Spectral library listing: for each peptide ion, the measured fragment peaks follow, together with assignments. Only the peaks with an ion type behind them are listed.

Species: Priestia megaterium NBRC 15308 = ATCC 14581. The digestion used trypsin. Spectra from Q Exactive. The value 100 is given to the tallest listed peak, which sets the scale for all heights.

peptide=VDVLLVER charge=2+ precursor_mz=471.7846
72.081 100 immonium V
84.045 5 immonium E-H2O
86.097 44 immonium L/I
175.119 14 y_1+
187.107 15 a_2+
215.102 23 b_2+
304.161 2 y_2+
314.170 5 b_3+
403.231 6 y_3+
516.313 11 y_4+
629.401 2 y_5+
Confidence: high, 99%

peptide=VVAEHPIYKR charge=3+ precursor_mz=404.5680
84.081 4 immonium K-NH3
86.097 3 immonium L/I
102.055 2 immonium E
110.071 76 immonium H
112.087 3 immonium R-NH3
143.118 2 internal VA-CO
157.109 1 y_1-H2O+
158.092 2 y_1-NH3+
171.113 3 internal VA
171.149 58 a_2+
173.092 3 internal AE-CO
175.119 30 y_1+
183.149 8 internal PI-CO
199.144 9 b_2+
201.087 1 internal AE
211.144 6 internal PI
235.119 5 internal HP
239.113 1 internal EH-CO
249.098 10 internal EH-H2O
267.108 8 internal EH
286.187 2 y_2-NH3+
292.165 8 internal YK
303.213 2 y_2+
320.135 19 internal AEH-H2O
338.145 12 internal AEH
374.207 3 internal PIY
437.215 2 internal VAEH
449.249 3 y_3-NH3+
466.276 11 y_3+
502.302 2 internal PIYK
579.360 9 y_4+
659.387 5 y_5-NH3+
676.413 100 y_5+
813.472 15 y_6+
924.506 1 y_7-H2O+
1013.552 4 y_8+
1112.620 1 y_9+
Confidence: high, 99%

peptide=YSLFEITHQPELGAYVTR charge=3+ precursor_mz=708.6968
171.113 2 internal LG
173.128 4 internal SL-CO
175.119 10 y_1+
199.108 4 internal PE-CO
201.123 4 internal SL
215.139 4 internal IT
221.104 2 internal TH-H2O
223.107 20 a_2+
227.102 6 internal PE
233.092 15 b_2-H2O+
233.164 8 internal LF-CO
239.114 18 internal TH
249.122 3 internal FE-CO
251.102 8 b_2+
261.159 4 internal LF
266.124 15 internal HQ
277.118 9 internal FE
292.129 4 internal GAY
346.175 9 b_3-H2O+
364.185 3 b_3+
367.172 13 internal THQ
375.235 3 y_3+
390.202 2 internal LFE
480.252 6 internal ITHQ
538.299 9 y_4+
558.292 4 y_10-H2O++
666.355 26 y_6+
779.441 24 y_7+
890.475 3 y_8-H2O+
908.477 3 y_8+
987.522 6 y_9-H2O+
1005.534 100 y_9+
1115.593 3 y_10-H2O+
1116.573 10 y_10-NH3+
1133.597 14 y_10+
1270.641 8 y_11+
1371.699 5 y_12+
Confidence: high, 99%